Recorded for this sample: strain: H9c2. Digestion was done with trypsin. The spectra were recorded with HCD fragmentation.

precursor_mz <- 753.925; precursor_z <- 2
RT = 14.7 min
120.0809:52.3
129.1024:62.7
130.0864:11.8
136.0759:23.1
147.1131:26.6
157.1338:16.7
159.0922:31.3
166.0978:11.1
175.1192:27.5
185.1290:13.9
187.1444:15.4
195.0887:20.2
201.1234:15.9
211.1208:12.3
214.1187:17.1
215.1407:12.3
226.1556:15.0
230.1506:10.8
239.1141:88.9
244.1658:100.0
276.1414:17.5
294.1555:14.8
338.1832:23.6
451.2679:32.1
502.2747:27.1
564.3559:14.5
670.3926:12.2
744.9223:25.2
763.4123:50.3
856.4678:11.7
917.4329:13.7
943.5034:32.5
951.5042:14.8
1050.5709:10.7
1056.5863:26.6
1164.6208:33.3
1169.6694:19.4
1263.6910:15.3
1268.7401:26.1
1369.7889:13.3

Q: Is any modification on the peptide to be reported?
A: None to report.

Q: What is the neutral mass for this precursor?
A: From (m/z − 1.00728) × 2 we get 1505.835 Da.

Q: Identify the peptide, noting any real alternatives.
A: HTVIISWGGVNVPK (very high)

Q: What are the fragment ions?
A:
147.1131  y1
244.1658  y2
670.3926  y7
856.4678  y8
943.5034  y9
1056.5863  y10
1169.6694  y11
1268.7401  y12
1369.7889  y13
239.1141  b2
338.1832  b3
451.2679  b4
564.3559  b5
951.5042  b9
1050.5709  b10
1164.6208  b11
1263.6910  b12
129.1024  y1-18
130.0864  y1-17
226.1556  y2-18
211.1208  a2
744.9223  parent-18^2
201.1234  internal TV
214.1187  internal VN
159.0922  immonium W

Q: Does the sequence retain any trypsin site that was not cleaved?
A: Zero missed sites.

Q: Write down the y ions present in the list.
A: y1, y2, y7, y8, y9, y10, y11, y12 and y13.